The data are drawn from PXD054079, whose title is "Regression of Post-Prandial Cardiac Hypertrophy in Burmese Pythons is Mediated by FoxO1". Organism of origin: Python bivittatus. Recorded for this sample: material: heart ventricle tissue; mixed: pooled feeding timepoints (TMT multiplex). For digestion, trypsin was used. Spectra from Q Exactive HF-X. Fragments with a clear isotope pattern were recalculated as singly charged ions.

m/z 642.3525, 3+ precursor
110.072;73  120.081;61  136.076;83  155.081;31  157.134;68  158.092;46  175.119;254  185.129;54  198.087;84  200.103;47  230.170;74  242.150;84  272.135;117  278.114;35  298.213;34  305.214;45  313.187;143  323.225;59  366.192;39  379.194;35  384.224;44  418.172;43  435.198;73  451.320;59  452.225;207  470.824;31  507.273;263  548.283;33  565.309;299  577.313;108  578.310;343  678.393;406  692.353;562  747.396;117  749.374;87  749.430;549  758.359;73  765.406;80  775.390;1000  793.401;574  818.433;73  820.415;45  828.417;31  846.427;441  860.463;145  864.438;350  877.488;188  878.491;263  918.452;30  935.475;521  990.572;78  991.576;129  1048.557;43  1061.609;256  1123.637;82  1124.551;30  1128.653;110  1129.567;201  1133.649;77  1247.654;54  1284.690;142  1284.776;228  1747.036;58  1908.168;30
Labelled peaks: 175.119 y1, 452.225 y3, 565.309 y4, 678.393 y5, 749.430 y6, 877.488 y7, 990.572 y8, 1061.609 y9, 507.273 b2, 578.310 b3, 692.353 b4, 793.401 b5, 864.438 b6, 935.475 b7, 1048.557 b8, 1247.654 b10, 158.092 y1-NH3, 272.135 y2-NH3, 435.198 y3-NH3, 548.283 y4-NH3, 860.463 y7-NH3, 775.390 b5-H2O, 846.427 b6-H2O, 918.452 b7-NH3, 765.406 a5, 157.134 AL-CO internal, 185.129 AL internal, 200.103 QA internal, 242.150 LQ internal, 278.114 YN internal, 298.213 AII internal, 313.187 ALQ internal, 384.224 AALQ internal, 136.076 imm(Y), 305.214 tag ion
Shortlist: {"[TMTpro]-SDANTAALQAIIYNR": "99%"}
Chemical formula: C77[13C]7H138N22[15N]2O27
Calculated monoisotopic mass: 1924.0339 Da
Error: +0.9 ppm
Cleavages seen: 12 of 14
Neutral mass: 1924.036 Da
Order not shown by the fragments: S1-D2, Y13-N14